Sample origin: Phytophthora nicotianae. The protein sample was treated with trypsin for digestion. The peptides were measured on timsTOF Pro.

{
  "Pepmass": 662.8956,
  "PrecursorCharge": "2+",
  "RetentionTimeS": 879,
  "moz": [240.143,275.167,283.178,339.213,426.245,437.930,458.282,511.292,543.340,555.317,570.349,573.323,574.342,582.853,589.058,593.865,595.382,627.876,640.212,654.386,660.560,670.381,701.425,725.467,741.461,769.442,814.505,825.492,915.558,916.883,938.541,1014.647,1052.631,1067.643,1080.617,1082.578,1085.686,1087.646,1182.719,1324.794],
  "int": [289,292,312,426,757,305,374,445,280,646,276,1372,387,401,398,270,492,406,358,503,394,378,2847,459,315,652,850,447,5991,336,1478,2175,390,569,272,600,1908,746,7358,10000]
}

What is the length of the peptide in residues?
13 residues long.

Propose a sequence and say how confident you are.
AAPAVTLKPTEVK
P(correct): 99%
Competing matches: n/a

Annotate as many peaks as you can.
573.323: y5, 701.425: y6, 814.505: y7, 915.558: y8, 458.282: y8++, 543.340: y10++, 1182.719: y11, 511.292: b6, 555.317: y5-H2O, 582.853: y11-H2O++, 654.386: precursor-NH3++, 1324.794: precursor

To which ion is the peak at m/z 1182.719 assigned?
For m/z 1182.719, the assignment is y11: the last 11 residues (PAVTLKPTEVK), charge 1+.

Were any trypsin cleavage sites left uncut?
Zero missed sites.

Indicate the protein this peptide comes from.
Uncharacterized protein (L914_09155, W2NBC3), residues 380 to 392; the same sequence is also encoded elsewhere (other genes: 3).

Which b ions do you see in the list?
b6.